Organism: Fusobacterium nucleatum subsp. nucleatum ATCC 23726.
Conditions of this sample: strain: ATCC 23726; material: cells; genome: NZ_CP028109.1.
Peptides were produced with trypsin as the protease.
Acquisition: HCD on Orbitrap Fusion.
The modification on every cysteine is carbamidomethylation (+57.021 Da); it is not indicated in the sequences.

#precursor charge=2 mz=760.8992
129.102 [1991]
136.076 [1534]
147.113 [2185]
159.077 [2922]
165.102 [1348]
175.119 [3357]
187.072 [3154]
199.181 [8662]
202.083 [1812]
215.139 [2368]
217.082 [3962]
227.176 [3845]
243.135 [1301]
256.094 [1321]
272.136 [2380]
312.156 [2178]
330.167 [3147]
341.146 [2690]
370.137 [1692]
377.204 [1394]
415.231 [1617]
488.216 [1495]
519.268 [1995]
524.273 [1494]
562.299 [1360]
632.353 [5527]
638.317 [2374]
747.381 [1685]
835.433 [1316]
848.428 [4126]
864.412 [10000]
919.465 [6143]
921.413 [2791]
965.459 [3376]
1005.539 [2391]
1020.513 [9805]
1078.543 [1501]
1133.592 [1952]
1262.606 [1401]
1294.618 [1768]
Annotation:
129.10 → y1-18
147.11 → y1
199.18 → a2
227.18 → b2
312.16 → int LSE-18
330.17 → int LSE
341.15 → int PEN
377.20 → y3
488.22 → int PENF
524.27 → y4
638.32 → y5
864.41 → y7
965.46 → y8
1078.54 → y9
1294.62 → y11
Leading candidate: LLSELTPENFTEK (prob. 99%)
Mods: none | Molecular formula: C68H109N15O24 | Monoisotopic mass: 1519.7770 Da | Mass error: +4.5 ppm | Share of listed intensity explained: 41% | From protein: peptidylprolyl isomerase (HMPREF0397_0661, D5RBS6) | Protein positions: 356-368 | Organism: Fusobacterium nucleatum | Observed mass: 1519.784 Da | Order taken from the database: S3-E4, P7-E8, T11-E12
Another precursor seems to contribute: DASNLTATDISAWR (2+), giving y1 175.12, b2 187.07, y4 519.27, y5 632.35, y6 747.38, y7 848.43, y8 919.47, y9 1020.51, y10 1133.59